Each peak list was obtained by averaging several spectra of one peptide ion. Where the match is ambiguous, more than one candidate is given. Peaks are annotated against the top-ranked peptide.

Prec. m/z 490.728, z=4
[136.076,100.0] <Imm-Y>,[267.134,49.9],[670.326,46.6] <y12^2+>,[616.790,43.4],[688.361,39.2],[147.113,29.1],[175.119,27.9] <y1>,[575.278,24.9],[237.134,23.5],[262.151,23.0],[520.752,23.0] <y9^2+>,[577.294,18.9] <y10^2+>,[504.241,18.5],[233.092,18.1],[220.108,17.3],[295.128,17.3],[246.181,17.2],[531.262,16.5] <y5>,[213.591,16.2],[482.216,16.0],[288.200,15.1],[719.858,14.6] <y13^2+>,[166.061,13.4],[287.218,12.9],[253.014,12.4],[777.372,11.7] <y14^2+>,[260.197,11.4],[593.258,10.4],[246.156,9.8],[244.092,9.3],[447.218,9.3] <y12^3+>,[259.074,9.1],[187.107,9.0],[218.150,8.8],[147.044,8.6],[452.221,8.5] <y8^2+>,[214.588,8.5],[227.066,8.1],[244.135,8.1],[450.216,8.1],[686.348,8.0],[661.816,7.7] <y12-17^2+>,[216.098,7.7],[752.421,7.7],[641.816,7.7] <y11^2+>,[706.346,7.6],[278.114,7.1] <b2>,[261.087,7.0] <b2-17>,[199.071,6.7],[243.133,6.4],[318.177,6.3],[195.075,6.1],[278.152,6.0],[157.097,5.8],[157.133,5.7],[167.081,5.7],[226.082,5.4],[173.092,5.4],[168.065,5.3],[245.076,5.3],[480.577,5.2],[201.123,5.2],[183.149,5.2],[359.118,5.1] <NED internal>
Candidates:
1) YNEDVGELHRTDANGNR (high)
Molecular formula: C79H122N28O31 | Theoretical neutral mass: 1958.8831 Da | Explained intensity: 33% | Backbone bonds with an ion: 10 of 16 | Protein match: Tellurite methyltransferase (tehB, P25397) | Location: 168-184 | Protein's organism: Escherichia coli | Residues the ladder does not order: Y1-N2, R10-D12, A13-N16

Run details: This one is from Escherichia coli. Fragmentation mode: HCD.